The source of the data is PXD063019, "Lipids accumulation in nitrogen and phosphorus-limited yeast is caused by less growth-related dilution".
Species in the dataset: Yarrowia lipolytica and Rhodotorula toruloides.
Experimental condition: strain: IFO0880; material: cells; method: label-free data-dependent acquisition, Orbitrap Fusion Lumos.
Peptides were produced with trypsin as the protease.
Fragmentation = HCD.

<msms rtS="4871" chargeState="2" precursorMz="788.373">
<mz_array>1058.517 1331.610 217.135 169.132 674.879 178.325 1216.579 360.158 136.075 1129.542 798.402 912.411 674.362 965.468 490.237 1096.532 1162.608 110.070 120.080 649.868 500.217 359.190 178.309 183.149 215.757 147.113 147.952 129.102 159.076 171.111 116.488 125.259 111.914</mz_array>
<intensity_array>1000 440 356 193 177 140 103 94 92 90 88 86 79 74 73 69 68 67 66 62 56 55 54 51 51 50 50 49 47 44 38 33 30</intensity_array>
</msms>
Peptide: LMDSAPYFFDEIK - 99%
Modifications: none
Molecular formula: C74H106N14O22S
Calculated monoisotopic mass: 1574.7327 Da
Measured neutral mass: 1574.731 Da
Cleavage: one end was not made by the enzyme
Fragment matches: 120.08 -> imm F | 129.10 -> y1-H2O | 136.08 -> imm Y | 147.11 -> y1 | 159.08 -> SA internal | 217.14 -> a2 | 360.16 -> b3 | 500.22 -> b5-H2O | 798.40 -> y6 | 1058.52 -> y8 | 1129.54 -> y9 | 1216.58 -> y10 | 1331.61 -> y11